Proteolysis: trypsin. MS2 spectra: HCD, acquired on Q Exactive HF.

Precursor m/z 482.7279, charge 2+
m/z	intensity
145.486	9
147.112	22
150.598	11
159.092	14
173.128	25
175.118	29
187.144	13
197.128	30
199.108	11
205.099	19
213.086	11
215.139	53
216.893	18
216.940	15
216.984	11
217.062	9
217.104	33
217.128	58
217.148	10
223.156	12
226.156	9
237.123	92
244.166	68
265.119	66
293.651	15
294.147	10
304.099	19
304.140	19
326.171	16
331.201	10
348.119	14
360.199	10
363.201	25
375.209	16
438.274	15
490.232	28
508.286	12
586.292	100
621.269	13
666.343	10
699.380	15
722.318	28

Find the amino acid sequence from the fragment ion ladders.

The neutral mass of the precursor (m/z 482.7279, 2+) is 963.441 Da.

The y series goes from the C-terminus, and its starting value is water plus a proton (19.018):
y1 147.112: +128.094 = K
y2 244.166: +97.054 = P
y3 375.209: +131.043 = M
y4 490.232: +115.023 = D
y5 621.269: +131.037 = M
y6 722.318: +101.049 = T
Step from the last y ion to MH+: 242.13 = a gap consistent with E + L/I, or K + N

Combined: (242.13 Da)TMDMPK. These steps give only the mass of each gap.

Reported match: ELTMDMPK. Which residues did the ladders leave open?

242.13: EL, 242.127 by calculation
Its calculated mass is 963.441 Da, and the precursor gives 963.441.

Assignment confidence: very high
Assignments: 147.112: y1+ +K; 244.166: y2+ +P; 375.209: y3+ +M; 490.232: y4+ +D; 621.269: y5+ +M; 722.318: y6+ +T; 226.156: y2-H2O+; 326.171: b3-H2O+; 215.139: a2+; 348.119: internal TMD